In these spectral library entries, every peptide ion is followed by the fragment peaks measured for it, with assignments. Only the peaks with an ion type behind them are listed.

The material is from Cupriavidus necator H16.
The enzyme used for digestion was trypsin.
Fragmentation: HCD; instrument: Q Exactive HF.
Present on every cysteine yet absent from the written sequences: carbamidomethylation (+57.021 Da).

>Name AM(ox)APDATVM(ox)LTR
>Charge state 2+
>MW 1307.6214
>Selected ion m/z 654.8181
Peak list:
mz: 104.0532, int: 6.54 immonium M
mz: 141.1021, int: 3.98 int AP-CO
mz: 155.0816, int: 11.08 b2-CH4SO
mz: 169.0976, int: 2.84 int AP
mz: 175.1191, int: 4.85 y1
mz: 191.0851, int: 4.27 a2
mz: 213.0874, int: 6.79 int PD
mz: 219.0801, int: 100.00 b2
mz: 226.1188, int: 9.85 b3-CH4SO
mz: 262.1227, int: 2.52 a3
mz: 272.1066, int: 3.45 b3-H2O
mz: 276.1673, int: 4.06 y2
mz: 284.1242, int: 6.90 int APD
mz: 290.1170, int: 36.67 b3
mz: 355.1610, int: 2.32 int APDA
mz: 385.1719, int: 1.88 int PDAT
mz: 389.2506, int: 3.06 y3
mz: 472.2874, int: 2.10 y4-CH4SO
mz: 478.2639, int: 4.07 y9-CH4SO^2
mz: 501.2589, int: 4.16 y9-H2O^2
mz: 510.2636, int: 31.57 y9^2
mz: 536.2864, int: 6.17 y4
mz: 536.7778, int: 3.17 y10-H2O^2
mz: 545.7822, int: 13.81 y10^2
mz: 571.3568, int: 2.85 y5-CH4SO
mz: 622.8190, int: 5.05 precursor-CH4SO^2
mz: 635.3535, int: 6.68 y5
mz: 672.4066, int: 3.34 y6-CH4SO
mz: 736.4012, int: 9.92 y6
mz: 743.4409, int: 5.51 y7-CH4SO
mz: 807.4399, int: 14.73 y7
mz: 858.4688, int: 5.12 y8-CH4SO
mz: 922.4675, int: 12.49 y8
mz: 955.5212, int: 41.11 y9-CH4SO
mz: 1001.5068, int: 2.55 y9-H2O
mz: 1019.5198, int: 67.68 y9
mz: 1026.5585, int: 17.13 y10-CH4SO
mz: 1090.5563, int: 28.71 y10
END
Assignment confidence: 0.99